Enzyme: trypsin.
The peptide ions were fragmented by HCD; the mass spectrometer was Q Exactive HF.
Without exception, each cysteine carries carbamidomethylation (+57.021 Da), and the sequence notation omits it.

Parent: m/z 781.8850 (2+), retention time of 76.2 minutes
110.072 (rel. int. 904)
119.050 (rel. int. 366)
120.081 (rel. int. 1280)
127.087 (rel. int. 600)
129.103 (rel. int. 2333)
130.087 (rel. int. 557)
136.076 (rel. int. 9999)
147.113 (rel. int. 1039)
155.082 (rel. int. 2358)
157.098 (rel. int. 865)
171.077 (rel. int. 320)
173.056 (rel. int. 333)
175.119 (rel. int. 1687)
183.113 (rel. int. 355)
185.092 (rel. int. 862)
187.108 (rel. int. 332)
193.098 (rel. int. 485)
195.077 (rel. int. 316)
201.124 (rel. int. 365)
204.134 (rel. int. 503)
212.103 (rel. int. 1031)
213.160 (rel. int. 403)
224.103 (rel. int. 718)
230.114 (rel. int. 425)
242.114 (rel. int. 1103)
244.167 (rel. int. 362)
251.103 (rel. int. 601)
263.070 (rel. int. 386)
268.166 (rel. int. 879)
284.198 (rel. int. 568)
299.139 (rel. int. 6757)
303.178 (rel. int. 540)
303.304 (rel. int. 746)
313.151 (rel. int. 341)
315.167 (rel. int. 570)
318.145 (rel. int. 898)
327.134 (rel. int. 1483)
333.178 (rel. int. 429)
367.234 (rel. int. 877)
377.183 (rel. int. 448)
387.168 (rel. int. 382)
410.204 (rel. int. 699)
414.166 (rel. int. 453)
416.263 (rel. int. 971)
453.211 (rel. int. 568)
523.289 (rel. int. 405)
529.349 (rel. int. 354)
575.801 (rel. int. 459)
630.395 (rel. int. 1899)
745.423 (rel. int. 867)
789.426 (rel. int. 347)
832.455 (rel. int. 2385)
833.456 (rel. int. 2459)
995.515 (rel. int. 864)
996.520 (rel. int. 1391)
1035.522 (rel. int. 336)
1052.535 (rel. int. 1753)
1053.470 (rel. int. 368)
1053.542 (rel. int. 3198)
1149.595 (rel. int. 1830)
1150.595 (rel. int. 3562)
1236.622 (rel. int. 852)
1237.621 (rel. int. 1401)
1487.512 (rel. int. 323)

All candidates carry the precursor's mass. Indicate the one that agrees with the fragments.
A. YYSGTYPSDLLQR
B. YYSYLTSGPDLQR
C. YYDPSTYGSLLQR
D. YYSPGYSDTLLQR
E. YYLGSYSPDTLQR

D (YYSPGYSDTLLQR). Per candidate, the matched b and y ions number 8 for A, 7 for B, 6 for C, 13 for D and 5 for E.

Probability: 90%
Interpreted peaks: y1 = 175.119, y2 = 303.178, y3 = 416.263, y4 = 529.349, y5 = 630.395, y6 = 745.423, y7 = 832.455, y8 = 995.515, y9 = 1052.535, y10 = 1149.595, y11 = 1236.622, b2 = 327.134, b3 = 414.166, y9-NH3 = 1035.522, a2 = 299.139, int(PG-CO) = 127.087, int(PG) = 155.082, int(SP-CO) = 157.098, int(SP) = 185.092, int(SPG-H2O) = 224.103, int(SPG) = 242.114, int(YS) = 251.103, int(PGY) = 318.145, imm. Y = 136.076, y7 13C = 833.456